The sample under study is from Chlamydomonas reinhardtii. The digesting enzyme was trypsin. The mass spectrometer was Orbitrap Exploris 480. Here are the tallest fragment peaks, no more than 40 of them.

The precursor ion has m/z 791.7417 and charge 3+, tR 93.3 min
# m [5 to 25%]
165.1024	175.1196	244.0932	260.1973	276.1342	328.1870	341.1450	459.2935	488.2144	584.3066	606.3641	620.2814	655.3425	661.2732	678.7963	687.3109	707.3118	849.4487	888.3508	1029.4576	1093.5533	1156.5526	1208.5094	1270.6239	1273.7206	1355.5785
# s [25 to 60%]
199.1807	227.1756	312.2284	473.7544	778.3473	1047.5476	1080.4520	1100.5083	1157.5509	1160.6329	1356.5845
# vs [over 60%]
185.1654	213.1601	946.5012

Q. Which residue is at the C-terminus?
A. The residue is lysine (K).

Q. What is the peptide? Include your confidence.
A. LVDAANAMDQAIITPNEFAQIK
Probability: 0.99

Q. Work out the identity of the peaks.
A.
y2	260.20
y4	459.29
y5	606.36
y7	849.45
y8	946.50
y8^2+	473.75
y9	1047.55
y10	1160.63
y11	1273.72
b2	213.16
b3	328.19
b6	584.31
b7	655.34
b11	1100.51
a2	185.17
internal II-28	199.18
internal II	227.18
internal DQ	244.09
internal PNE	341.15
internal PNEF	488.21
internal PNEFAQ	687.31

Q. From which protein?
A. YdbS-like PH domain-containing protein (CHLRE_01g025350v5, A0A2K3E6F2), residues 159 to 180.

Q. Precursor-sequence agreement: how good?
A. The calculated m/z comes out at 791.7421, for an error of -0.6 ppm.